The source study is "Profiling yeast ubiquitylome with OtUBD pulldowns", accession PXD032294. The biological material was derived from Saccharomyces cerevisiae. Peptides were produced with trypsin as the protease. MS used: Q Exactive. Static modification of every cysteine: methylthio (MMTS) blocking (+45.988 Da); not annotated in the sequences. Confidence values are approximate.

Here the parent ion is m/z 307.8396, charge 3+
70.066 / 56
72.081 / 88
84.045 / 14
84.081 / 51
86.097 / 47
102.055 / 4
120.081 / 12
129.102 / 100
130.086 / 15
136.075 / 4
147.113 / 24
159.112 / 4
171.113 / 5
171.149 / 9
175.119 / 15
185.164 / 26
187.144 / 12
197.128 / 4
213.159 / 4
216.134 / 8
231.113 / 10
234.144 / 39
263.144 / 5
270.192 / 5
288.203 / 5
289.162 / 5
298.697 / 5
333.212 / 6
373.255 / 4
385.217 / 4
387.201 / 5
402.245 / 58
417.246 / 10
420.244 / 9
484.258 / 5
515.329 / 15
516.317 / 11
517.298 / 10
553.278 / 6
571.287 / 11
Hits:
1) EFKPSVSK [secure]
Mods: none
Formula: C42H68N10O13
Mass error: +0.3 ppm
Bonds covered: 5 of 7
Precursor neutral mass: 920.497 Da
Order not shown by the fragments: E1-K3
Ions assigned: 147.113 y(1), 234.144 y(2), 333.212 y(3), 420.244 y(4), 517.298 y(5), 129.102 y(1)-H2O, 130.086 y(1)-NH3, 216.134 y(2)-H2O, 387.201 b(3)-H2O, 484.258 b(4)-H2O, 571.287 b(5)-H2O, 102.055 a(1), 70.066 imm P, 72.081 imm V, 84.045 imm E-H2O, 84.081 imm K-NH3, 120.081 imm F